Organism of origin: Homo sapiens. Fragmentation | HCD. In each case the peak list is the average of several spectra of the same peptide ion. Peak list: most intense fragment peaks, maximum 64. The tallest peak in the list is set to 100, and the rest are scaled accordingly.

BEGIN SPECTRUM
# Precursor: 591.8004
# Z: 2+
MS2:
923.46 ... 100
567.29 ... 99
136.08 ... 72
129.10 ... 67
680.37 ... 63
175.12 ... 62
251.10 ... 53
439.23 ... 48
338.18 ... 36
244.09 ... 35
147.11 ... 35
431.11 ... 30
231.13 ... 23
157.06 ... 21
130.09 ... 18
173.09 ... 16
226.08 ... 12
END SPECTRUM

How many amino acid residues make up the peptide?
Length: 10 residues.

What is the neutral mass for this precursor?
That works out to 1181.586 Da: (m/z − 1.00728) × 2.

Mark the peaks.
136.08 [imm Y]; 175.12 [y1]; 244.09 [int(QD)]; 338.18 [y2]; 439.23 [y3]; 567.29 [y5]; 680.37 [y6]; 923.46 [y8]

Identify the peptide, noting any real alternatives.
MKQDLAGTYR
ID confidence: 98%

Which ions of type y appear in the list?
y1, y2, y3, y5, y6 and y8.

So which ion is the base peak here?
The signal at m/z 923.46 is annotated y8: the last 8 residues (QDLAGTYR), charge 1+.

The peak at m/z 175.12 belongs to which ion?
What appears at m/z 175.12 is y1, namely the last residue (R), charge 1+.